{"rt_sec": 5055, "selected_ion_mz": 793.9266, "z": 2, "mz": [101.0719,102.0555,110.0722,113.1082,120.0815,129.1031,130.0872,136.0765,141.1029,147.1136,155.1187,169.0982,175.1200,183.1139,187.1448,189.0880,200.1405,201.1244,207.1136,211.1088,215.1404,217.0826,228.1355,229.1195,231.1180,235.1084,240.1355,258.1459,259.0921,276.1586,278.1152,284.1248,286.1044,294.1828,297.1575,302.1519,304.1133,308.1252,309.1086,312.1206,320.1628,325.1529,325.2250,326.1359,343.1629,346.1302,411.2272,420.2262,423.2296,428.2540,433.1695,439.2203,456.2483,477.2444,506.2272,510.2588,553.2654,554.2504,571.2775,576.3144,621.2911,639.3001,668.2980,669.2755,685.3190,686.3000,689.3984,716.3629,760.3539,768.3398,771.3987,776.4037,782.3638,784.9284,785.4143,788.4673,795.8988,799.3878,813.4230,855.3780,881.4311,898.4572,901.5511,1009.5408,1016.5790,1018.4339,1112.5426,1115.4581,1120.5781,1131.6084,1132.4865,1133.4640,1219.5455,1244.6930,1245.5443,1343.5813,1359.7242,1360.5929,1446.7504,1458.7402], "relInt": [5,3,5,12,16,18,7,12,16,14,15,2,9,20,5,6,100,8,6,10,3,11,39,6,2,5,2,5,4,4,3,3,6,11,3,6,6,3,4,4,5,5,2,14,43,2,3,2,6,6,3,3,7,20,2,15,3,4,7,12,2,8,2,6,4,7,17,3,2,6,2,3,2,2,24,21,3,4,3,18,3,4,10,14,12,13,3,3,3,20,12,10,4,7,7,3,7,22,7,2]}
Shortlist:
  QVDIDDLESLKRR - low
  QDVIDDLESLKRR - very low
The order of two neighbouring residues is in doubt.
Marked peaks for the first candidate: 200.1405 a2; 343.1629 b3; 228.1355 b2; 785.4143 prec-NH3^2+; 788.4673 y6; 183.1139 internal SL-H2O; 1131.6084 y9; 326.1359 b3-NH3; 1016.5790 y8; 217.0826 internal ES; 901.5511 y7; 211.1088 b2-NH3; 175.1200 y1; 201.1244 internal SL; 1359.7242 y11; 456.2483 b4; 686.3000 b6; 571.2775 b5; 1244.6930 y10; 229.1195 internal DI; 669.2755 b6-NH3; 189.0880 internal ES-CO; 428.2540 a4; 325.1529 b3-H2O; 101.0719 a1; 554.2504 b5-NH3; 799.3878 b7; 102.0555 imm(E); 439.2203 b4-NH3; 553.2654 b5-H2O; 782.3638 b7-NH3; 668.2980 b6-H2O; 784.9284 prec-H2O^2+
Likely co-fragmented peptide: NIDLNYSEESFEK (2+), giving 147.1136 y1; 510.2588 y4; 639.3001 y5; 768.3398 y6; 855.3780 y7; 1018.4339 y8; 1132.4865 y9; 1360.5929 y11

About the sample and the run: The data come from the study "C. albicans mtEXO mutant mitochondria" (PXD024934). Sample: Candida albicans. Digest: trypsin. The fragmentation method was HCD, and the measurements were made on LTQ Orbitrap Elite.